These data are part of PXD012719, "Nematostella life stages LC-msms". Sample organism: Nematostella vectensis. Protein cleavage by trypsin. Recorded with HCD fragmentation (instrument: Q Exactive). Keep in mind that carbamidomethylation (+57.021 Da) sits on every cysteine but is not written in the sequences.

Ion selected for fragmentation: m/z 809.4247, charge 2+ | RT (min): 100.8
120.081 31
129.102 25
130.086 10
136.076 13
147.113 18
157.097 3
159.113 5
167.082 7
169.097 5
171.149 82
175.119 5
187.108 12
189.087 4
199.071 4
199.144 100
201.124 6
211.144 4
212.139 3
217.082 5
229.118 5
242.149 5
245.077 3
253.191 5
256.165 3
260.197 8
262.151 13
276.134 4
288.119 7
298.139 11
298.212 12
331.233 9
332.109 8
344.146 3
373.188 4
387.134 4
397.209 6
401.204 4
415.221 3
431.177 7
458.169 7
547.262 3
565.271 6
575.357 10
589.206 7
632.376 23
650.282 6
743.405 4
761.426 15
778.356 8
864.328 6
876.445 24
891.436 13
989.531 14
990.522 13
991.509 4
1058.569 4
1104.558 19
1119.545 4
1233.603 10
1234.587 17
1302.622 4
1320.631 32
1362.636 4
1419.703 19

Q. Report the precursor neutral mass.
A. The calculation (m/z − 1.00728) × 2 returns 1616.835 Da.

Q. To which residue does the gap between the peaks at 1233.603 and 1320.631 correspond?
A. They sit 87.028 apart, and that matches serine (S) (residue mass 87.032).

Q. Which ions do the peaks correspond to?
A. 147.113 = y1; 260.197 = y2; 331.233 = y3; 575.357 = y5; 632.376 = y6; 761.426 = y7; 876.445 = y8; 989.531 = y9; 1104.558 = y10; 1233.603 = y11; 1320.631 = y12; 1419.703 = y13; 199.144 = b2; 298.212 = b3; 129.102 = y1-H2O; 130.086 = y1-NH3; 743.405 = y7-H2O; 1302.622 = y12-H2O; 171.149 = a2; 159.113 = internal-VS-CO; 169.097 = internal-VS-H2O; 187.108 = internal-VS; 189.087 = internal-SE-CO; 199.071 = internal-SE-H2O; 201.124 = internal-DL-CO; 217.082 = internal-SE; 229.118 = internal-DL; 245.077 = internal-ED; 332.109 = internal-SED; 344.146 = internal-DLD; 373.188 = internal-GPFA; 415.221 = internal-VVSE; 431.177 = internal-VSED; 120.081 = immonium F

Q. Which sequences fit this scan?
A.
- VVVSEDLDEGPFAIK: 99%